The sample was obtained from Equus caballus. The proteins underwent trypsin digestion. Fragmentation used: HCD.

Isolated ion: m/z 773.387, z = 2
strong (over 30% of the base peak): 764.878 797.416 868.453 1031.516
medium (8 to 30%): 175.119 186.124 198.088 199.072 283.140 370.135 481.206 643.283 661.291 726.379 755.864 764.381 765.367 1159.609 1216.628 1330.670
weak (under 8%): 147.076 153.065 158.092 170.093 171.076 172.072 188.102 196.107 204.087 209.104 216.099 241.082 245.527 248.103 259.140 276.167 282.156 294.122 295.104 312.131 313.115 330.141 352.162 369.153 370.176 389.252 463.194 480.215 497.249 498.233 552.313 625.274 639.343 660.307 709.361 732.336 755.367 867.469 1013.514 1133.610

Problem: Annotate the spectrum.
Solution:
158.092,y1-NH3
172.072,internal NG
175.119,y1
186.124,internal GK
188.102,a2
198.088,b2-H2O
199.072,b2-NH3
216.099,b2
259.140,y2-NH3
276.167,y2
312.131,b3-H2O
313.115,b3-NH3
330.141,b3
369.153,b4-H2O
370.135,b4-NH3
389.252,y3
497.249,b5-H2O
498.233,b5-NH3
552.313,y4
639.343,y5
660.307,b6-H2O
661.291,b6-NH3
709.361,y13++
726.379,y6
732.336,b7-NH3
764.381,prec-H2O++
764.878,prec-NH3++
797.416,y7
868.453,y8
1013.514,y9-H2O
1031.516,y9
1159.609,y10
1216.628,y11
1330.670,y12

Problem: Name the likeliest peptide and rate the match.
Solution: QSNGKYAASSYLTR
Certainty: 99%